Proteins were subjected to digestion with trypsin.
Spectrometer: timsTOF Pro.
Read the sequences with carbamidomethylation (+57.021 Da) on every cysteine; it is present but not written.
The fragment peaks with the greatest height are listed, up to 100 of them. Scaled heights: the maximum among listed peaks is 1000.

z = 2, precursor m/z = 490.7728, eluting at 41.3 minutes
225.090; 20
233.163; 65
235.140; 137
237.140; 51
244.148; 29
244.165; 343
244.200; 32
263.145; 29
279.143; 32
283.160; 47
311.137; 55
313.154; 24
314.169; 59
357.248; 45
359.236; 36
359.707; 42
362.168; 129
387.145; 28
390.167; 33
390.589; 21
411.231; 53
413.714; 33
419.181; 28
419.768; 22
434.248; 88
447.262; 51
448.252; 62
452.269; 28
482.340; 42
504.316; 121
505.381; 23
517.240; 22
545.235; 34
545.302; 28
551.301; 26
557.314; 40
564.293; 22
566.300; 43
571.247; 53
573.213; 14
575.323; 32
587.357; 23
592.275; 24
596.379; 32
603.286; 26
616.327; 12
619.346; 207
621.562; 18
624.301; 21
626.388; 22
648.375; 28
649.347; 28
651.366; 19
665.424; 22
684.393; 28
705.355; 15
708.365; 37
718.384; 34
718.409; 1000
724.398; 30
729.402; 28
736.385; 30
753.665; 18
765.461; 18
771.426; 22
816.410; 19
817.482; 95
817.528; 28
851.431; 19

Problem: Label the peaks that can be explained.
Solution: 244.165 [y2], 357.248 [y3], 504.316 [y4], 619.346 [y5], 718.409 [y6], 359.707 [y6^2], 817.482 [y7], 624.301 [b5], 244.148 [y4-NH3^2], 235.140 [a2], 314.169 [int(VVD)], 362.168 [int(VDF)]

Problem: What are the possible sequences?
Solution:
1. YVVDFLPK [very strong]

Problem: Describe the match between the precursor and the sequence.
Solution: Theory gives m/z 490.7762; the error is then -6.9 ppm.